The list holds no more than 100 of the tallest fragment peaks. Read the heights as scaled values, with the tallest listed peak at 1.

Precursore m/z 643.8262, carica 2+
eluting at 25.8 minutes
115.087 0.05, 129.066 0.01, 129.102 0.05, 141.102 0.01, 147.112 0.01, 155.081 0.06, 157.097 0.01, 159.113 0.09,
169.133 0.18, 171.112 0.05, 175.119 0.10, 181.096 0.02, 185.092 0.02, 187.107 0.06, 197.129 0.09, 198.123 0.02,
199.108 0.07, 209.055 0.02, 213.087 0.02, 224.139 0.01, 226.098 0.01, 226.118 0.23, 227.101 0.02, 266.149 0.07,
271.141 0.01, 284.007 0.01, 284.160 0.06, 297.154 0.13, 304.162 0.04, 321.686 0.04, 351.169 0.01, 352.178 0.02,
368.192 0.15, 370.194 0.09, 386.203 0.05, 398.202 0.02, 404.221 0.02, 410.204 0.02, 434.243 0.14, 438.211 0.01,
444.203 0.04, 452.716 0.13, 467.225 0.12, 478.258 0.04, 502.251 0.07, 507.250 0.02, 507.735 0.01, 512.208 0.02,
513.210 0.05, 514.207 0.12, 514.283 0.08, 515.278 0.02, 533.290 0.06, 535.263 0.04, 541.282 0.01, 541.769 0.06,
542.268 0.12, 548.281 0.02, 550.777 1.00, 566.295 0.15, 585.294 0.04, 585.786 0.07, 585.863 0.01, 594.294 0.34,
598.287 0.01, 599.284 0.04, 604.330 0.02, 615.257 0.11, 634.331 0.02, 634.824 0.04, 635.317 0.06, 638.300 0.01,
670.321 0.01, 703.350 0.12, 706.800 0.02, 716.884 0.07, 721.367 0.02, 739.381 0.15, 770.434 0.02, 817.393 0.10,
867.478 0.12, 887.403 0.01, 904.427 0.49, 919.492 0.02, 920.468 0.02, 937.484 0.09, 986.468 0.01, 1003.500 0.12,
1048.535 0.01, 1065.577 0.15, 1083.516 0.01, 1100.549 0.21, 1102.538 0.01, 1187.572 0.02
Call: VSPVSNHVYER 99%
Modifications: none; Monoisotopic mass: 1285.6415 Da; Share of listed intensity explained: 61%; Bonds covered: 10 of 10; Measured neutral mass: 1285.638 Da
Assigned peaks:
internal SP-28	157.097
a2	159.113
internal PV-28	169.133
y1	175.119
internal SP	185.092
b2	187.107
internal PV	197.129
b3-18	266.149
b3	284.160
y2	304.162
y5(2+)	352.178
internal PVSN	398.202
internal VSNH	438.211
y7-17(2+)	444.203
y7(2+)	452.716
y3	467.225
y8(2+)	502.251
internal PVSNH	535.263
y9-18(2+)	541.769
y9-17(2+)	542.268
y4-18	548.281
y9(2+)	550.777
y4	566.295
y10-18(2+)	585.294
y10-17(2+)	585.786
y10(2+)	594.294
internal PVSNHV	634.331
parent-18(2+)	634.824
parent-17(2+)	635.317
y5	703.350
b7	721.367
y6	817.393
y7-17	887.403
y7	904.427
y8-17	986.468
y8	1003.500
y9-17	1083.516
y9	1100.549
y10	1187.572

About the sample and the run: Species sampled: Homo sapiens. Which fragmentation method? HCD.